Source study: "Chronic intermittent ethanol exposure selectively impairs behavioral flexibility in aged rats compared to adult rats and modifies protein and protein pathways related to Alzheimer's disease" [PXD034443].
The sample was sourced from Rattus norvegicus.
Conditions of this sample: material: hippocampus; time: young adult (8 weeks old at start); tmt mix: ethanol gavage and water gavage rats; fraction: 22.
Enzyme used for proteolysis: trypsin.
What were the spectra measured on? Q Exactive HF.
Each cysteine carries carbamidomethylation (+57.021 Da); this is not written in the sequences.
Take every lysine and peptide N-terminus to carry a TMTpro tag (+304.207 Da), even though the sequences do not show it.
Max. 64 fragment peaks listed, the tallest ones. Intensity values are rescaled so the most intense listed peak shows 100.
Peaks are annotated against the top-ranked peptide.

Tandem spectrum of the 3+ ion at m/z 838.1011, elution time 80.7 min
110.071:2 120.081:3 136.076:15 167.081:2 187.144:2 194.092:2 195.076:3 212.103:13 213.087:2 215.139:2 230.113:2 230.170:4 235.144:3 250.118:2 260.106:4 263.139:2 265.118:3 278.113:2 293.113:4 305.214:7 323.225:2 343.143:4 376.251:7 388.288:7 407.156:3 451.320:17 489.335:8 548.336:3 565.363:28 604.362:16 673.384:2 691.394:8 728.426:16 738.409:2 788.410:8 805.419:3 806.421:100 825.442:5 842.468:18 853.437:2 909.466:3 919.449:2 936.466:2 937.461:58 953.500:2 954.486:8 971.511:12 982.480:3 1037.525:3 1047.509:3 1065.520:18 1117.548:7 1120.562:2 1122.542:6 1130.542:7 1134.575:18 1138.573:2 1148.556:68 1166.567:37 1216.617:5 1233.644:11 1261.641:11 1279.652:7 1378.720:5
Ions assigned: b5 at 806.421 | b8-H2O at 1148.556 | b6 at 937.461 | b8 at 1166.567 | y2 at 565.363 | b7 at 1065.520 | y6 at 1134.575 | y4 at 842.468 | y1 at 451.320 | b3 at 604.362 | y3 at 728.426 | imm Y at 136.076 | QT-H2O internal at 212.103 | y5 at 971.511 | y7 at 1233.644 | b9-H2O at 1261.641 | y5-NH3 at 954.486 | b4 at 691.394 | b2 at 489.335 | b9 at 1279.652 | intact tag at 305.214 | y6-NH3 at 1117.548 | b1 at 376.251 | y4-NH3 at 825.442 | b10 at 1378.720 | y7-NH3 at 1216.617 | YE internal at 293.113 | MQ internal at 260.106 | YEN internal at 407.156 | a7 at 1037.525 | y2-NH3 at 548.336 | a6 at 909.466 | YE-CO internal at 265.118 | VY-CO internal at 235.144 | b7-H2O at 1047.509 | QT internal at 230.113 | b6-H2O at 919.449 | TL-CO internal at 187.144 | TL internal at 215.139 | b4-H2O at 673.384 | NY-CO internal at 250.118 | y5-H2O at 953.500 | a8 at 1138.573 | VY internal at 263.139 | NY internal at 278.113
Candidates:
1) ALDSDMQTLVYENYNK	99%
PTMs: only the fixed ones
Elemental formula: C98[13C]14H176N22[15N]4O36S
Calculated monoisotopic mass: 2511.2812 Da
Error: +0.1 ppm
Precursor neutral mass: 2511.281 Da